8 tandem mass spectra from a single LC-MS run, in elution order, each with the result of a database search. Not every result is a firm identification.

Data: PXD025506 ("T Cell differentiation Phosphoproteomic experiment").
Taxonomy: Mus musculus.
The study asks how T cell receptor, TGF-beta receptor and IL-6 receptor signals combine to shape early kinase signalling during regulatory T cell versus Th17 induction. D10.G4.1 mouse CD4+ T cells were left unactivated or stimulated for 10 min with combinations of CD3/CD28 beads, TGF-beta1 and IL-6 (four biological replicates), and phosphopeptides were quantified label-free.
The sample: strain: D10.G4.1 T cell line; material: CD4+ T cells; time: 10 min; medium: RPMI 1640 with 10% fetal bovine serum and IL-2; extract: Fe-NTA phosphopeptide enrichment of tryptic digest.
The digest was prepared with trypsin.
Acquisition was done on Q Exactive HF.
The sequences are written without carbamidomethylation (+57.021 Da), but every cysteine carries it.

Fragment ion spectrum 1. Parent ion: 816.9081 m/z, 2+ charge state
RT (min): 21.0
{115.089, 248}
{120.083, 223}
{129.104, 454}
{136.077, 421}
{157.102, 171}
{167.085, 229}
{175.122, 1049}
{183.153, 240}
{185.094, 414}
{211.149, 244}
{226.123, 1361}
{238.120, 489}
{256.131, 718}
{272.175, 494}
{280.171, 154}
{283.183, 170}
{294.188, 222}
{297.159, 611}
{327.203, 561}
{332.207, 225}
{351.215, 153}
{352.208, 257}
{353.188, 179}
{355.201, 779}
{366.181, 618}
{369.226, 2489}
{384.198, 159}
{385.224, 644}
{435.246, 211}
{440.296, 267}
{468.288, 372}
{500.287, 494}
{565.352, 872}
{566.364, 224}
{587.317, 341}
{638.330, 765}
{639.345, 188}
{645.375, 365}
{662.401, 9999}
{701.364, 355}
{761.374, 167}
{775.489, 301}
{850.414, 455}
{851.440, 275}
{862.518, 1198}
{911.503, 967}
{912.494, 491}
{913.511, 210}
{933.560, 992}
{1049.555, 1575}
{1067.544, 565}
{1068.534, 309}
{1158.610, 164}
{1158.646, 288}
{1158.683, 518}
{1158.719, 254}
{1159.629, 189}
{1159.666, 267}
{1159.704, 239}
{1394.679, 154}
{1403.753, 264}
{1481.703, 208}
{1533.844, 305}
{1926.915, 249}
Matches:
1. IPSAVSS[Phospho]PLNSPLDR, toss-up, 50%
2. IPSAVS[Phospho]SPLNSPLDR, toss-up, 40%
Fragment matches, assuming the first: y1 (175.122), a2 (183.153), b2 (211.149), b3-18 (280.171), y3-18 (385.224), b5 (468.288), y4 (500.287), y5 (587.317), y6 (701.364), y8 (911.503), y10-98 (1067.544)

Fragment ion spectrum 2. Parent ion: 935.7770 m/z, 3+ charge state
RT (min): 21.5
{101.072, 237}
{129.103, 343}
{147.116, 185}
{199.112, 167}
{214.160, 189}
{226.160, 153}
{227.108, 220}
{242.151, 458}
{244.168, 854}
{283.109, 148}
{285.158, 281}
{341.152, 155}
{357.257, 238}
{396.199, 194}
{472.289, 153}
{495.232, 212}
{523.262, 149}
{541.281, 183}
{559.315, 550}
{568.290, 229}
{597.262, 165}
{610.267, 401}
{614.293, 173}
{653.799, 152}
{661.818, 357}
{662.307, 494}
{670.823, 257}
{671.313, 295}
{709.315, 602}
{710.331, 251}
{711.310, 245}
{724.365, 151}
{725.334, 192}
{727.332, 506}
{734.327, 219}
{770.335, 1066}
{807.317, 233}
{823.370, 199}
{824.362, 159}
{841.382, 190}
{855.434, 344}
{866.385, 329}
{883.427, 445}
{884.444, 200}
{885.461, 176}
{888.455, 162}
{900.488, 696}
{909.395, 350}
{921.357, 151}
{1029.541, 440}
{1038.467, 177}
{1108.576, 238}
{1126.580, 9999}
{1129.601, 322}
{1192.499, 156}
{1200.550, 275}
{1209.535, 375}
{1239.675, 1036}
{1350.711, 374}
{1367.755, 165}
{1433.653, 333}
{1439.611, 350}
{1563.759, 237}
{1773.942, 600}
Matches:
1. EGS[Phospho]KEDVNSQGNLQLPENNLSDLPK, likely, 70%
2. EGSKEDVNS[Phospho]QGNLQLPENNLSDLPK, long shot, 15%
Fragment matches, assuming the first: Imm-Q (101.072), y1-18 (129.103), y1 (147.116), y2-18 (226.160), LQ internal (242.151), y2 (244.168), GNL internal (285.158), PEN internal (341.152), y3 (357.257), y4 (472.289), y5 (559.315), b13-98^2 (670.823), b7-98 (727.332), b8-98 (841.382), y8 (900.488), b8-18 (921.357), y9 (1029.541), y10-18 (1108.576), y10 (1126.580), y11 (1239.675), y12-17 (1350.711), y12 (1367.755)

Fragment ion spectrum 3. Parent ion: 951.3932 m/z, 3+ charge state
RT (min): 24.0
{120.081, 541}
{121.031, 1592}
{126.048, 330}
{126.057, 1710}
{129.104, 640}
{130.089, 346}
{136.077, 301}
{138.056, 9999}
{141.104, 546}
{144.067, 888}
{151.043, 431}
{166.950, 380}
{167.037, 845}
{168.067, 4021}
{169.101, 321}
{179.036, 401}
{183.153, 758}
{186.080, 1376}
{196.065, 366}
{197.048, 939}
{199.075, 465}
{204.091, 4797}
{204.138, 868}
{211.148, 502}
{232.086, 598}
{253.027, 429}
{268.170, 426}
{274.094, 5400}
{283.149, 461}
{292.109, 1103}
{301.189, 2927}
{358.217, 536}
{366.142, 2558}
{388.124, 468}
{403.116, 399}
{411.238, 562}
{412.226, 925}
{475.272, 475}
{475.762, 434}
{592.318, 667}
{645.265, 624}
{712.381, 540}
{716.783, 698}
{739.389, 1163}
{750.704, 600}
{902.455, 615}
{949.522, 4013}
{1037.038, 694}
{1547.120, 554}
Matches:
1. S[Phospho]VVDM[Oxidation]DLEDTDDGDDNAPLFYQPGK, very likely, 90%
PTMs: phosphorylation on S1 and oxidation on M5
Formula: C117H175N28O51PS
Cleavages seen: 6 of 24
Fragment matches: Imm-F (120.081), y1-18 (129.104), y1-17 (130.089), Imm-Y (136.077), b2-98 (169.101), y2 (204.138), b3-98 (268.170), y3 (301.189), PLF internal (358.217), b3 (366.142), DDGD internal (403.116), y4-18 (411.238), y4-17 (412.226), y8^2 (475.272), y5 (592.318), b6-98 (645.265), y6 (739.389), y8 (949.522)

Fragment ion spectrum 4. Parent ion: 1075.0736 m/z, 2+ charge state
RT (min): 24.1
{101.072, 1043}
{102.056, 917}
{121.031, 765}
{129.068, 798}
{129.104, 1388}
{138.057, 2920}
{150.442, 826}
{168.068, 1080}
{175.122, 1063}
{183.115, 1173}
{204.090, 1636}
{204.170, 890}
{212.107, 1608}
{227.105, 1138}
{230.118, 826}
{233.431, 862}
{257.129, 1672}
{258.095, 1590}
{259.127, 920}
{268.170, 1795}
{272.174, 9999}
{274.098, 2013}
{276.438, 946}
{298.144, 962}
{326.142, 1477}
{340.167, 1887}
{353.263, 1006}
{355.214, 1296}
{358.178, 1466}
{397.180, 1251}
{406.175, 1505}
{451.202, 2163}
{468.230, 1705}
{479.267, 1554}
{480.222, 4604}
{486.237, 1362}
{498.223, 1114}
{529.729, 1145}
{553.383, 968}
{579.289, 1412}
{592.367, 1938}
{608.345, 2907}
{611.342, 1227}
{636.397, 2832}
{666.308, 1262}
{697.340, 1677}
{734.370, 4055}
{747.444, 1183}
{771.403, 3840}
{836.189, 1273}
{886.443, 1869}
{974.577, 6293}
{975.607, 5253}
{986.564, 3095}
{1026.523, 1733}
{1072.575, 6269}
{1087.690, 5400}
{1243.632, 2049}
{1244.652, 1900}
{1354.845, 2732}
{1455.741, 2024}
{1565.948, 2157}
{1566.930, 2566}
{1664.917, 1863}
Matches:
1. AGQTQPNPGILPIQPALT[Phospho]PR, very likely, 90%
PTMs: phosphorylation on T18
Formula: C92H154N27O30P
Cleavages seen: 9 of 19
Fragment matches: a2 (101.072), b2 (129.068), y1 (175.122), b3 (257.129), PGI internal (268.170), y2 (272.174), b4-18 (340.167), y3-98 (355.214), b4 (358.178), b5-18 (468.230), PNPGI internal (479.267), b5 (486.237), y6-98 (636.397), b7 (697.340), y6 (734.370), y9 (1072.575), y10-98 (1087.690), y13-98 (1354.845), y15-98 (1565.948)

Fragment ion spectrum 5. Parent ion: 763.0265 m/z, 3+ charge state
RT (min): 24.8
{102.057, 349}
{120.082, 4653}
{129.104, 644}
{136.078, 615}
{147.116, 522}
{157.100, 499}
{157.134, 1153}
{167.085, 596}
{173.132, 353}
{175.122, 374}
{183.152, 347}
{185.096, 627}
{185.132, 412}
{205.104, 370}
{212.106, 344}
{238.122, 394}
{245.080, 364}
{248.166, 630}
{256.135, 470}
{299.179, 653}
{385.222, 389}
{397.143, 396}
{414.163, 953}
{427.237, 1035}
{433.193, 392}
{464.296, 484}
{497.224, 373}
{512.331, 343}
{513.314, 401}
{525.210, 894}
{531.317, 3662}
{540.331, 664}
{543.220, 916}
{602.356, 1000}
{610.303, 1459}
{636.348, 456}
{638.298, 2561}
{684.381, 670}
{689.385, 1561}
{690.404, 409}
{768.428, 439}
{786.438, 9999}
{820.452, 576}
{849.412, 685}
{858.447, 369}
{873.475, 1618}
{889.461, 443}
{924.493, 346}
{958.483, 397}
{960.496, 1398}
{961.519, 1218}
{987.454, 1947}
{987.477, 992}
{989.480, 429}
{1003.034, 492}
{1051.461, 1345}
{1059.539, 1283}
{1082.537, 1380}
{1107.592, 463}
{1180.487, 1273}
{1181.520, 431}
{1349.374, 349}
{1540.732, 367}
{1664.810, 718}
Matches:
1. IPS[Phospho]FLPNSDEFSSPSAPSVTK, near certain, 99%
PTMs: phosphorylation on S3
Formula: C99H152N23O37P
Cleavages seen: 13 of 20
Fragment matches: Imm-E (102.057), Imm-F (120.082), y1-18 (129.104), y1 (147.116), a2 (183.152), PN internal (212.106), DE internal (245.080), y2 (248.166), PNSD internal (414.163), b4-98 (427.237), y5-18 (513.314), b4 (525.210), y5 (531.317), b5-98 (540.331), y6 (602.356), y12-17^2 (610.303), b5 (638.298), y7 (689.385), y8-18 (768.428), y8 (786.438), b7 (849.412), y9 (873.475), y10 (960.496), b9 (1051.461), b10-98 (1082.537), y11 (1107.592), b10 (1180.487)

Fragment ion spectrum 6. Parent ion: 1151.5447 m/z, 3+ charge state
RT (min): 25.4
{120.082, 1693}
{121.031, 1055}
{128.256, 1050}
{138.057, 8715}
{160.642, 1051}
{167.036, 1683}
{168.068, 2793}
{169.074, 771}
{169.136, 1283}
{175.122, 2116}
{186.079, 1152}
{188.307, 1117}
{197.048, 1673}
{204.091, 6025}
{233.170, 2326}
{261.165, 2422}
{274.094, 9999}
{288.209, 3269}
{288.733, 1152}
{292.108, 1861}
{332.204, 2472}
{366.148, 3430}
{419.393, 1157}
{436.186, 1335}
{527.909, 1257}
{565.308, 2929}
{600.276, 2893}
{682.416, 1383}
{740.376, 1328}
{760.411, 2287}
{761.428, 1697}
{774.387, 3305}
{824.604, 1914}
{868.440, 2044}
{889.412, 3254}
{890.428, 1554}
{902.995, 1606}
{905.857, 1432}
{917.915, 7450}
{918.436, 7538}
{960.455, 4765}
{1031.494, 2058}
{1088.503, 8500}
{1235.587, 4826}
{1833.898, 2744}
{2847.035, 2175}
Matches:
1. FLAVSQNPGDVLT[Phospho]PVPTGSQEFGAADQQDDLR, likely, 80%
2. none of these, long shot, 20%
Fragment matches: Imm-F (120.082), y1 (175.122), a2 (233.170), b2 (261.165), y2 (288.209), b3 (332.204), PTGSQE internal (600.276), b7 (760.411), y6 (774.387), y7 (889.412), y8 (960.455), y9 (1031.494), y11 (1235.587)

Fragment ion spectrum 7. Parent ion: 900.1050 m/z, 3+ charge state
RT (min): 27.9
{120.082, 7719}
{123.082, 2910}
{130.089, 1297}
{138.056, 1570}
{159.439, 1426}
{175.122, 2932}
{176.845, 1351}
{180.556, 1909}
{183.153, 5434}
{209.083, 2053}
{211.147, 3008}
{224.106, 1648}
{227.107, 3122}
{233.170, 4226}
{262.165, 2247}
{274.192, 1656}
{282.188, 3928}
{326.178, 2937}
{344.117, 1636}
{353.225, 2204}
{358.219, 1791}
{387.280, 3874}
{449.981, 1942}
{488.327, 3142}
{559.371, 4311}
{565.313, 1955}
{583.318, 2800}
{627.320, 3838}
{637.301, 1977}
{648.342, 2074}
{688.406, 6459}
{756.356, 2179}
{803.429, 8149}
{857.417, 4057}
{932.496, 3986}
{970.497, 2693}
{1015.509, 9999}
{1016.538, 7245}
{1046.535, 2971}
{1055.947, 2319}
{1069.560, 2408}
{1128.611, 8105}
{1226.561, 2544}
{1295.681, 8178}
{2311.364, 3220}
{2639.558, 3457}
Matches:
1. LFPIAATELEGDSGAIT[Phospho]EDEATLVR, very likely, 90%
PTMs: phosphorylation on T17
Formula: C114H185N28O45P
Cleavages seen: 9 of 24
Fragment matches: Imm-F (120.082), y1 (175.122), a2 (233.170), y2 (274.192), PIA internal (282.188), PIAA internal (353.225), b3 (358.219), y3 (387.280), y4 (488.327), y5 (559.371), PIAATE internal (583.318), y6 (688.406), y7 (803.429), y8 (932.496), y9-98 (1015.509), y10-98 (1128.611)

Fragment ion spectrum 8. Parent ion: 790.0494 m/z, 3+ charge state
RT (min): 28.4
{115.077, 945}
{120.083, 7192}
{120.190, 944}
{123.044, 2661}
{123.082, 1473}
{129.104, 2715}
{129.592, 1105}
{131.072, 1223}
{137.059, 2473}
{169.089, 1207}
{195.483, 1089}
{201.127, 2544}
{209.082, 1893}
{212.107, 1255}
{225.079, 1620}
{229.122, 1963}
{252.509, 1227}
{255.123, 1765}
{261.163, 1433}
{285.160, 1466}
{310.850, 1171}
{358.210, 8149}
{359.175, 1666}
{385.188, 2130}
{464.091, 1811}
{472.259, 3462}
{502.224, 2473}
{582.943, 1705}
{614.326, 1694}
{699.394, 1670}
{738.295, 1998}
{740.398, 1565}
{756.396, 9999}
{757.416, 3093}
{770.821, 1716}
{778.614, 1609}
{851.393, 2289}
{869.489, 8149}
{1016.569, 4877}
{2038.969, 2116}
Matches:
1. VEGSEPTT[Phospho]PFNLFIGNLNPNK, likely, 70%
2. VEGSEPT[Phospho]TPFNLFIGNLNPNK, long shot, 15%
Fragment matches, assuming the first: Imm-F (120.083), y1-18 (129.104), a2 (201.127), NP internal (212.107), b2 (229.122), y2 (261.163), IGN internal (285.160), y3 (358.210), PFN internal (359.175), y4 (472.259), b5 (502.224), y6 (699.394), PTT[Phospho]PFN internal (738.295), y8 (869.489), y9 (1016.569)